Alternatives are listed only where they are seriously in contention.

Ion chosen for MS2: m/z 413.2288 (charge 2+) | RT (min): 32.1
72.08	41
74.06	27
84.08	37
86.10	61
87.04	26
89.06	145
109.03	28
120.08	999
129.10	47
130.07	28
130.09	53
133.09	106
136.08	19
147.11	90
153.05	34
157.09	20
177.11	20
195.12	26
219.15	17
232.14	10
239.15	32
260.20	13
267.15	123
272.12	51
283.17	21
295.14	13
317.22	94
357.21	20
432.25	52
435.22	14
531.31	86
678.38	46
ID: FFVDGLK [high, 99%]
Modified residues: none
Molecular formula: C41H60N8O10
Intensity explained: 75%
Source protein: Glucose-regulated protein 78 (LMXM_28_1200, E9AZT9)
Protein positions: 270-276
Stretches of unproven order: none
Assignments:
72.08	41 "immonium V"
74.06	27 "?"
84.08	37 "immonium K-17"
86.10	61 "immonium L/I"
87.04	26 "?"
89.06	145 "?"
109.03	28 "?"
120.08	999 "immonium F"
129.10	47 "y1-18"
130.07	28 "?"
130.09	53 "y1-17"
133.09	106 "?"
136.08	19 "?"
147.11	90 "y1"
153.05	34 "?"
157.09	20 "?"
177.11	20 "?"
195.12	26 "?"
219.15	17 "?"
232.14	10 "?"
239.15	32 "?"
260.20	13 "y2"
267.15	123 "a2"
272.12	51 "int VDG"
283.17	21 "?"
295.14	13 "b2"
317.22	94 "y3"
357.21	20 "?"
432.25	52 "y4"
435.22	14 "?"
531.31	86 "y5"
678.38	46 "y6"

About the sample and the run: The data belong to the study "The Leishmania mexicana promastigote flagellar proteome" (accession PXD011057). The sample originates from Leishmania mexicana MHOM/GT/2001/U1103. Recorded for this sample: run type: fraction series; time: promastigote stage; material: deflagellated cell bodies; extract: detergent-soluble (1% octylglucoside supernatant); fraction: gel slice 3. Proteins were digested with trypsin. Instrument: Q Exactive.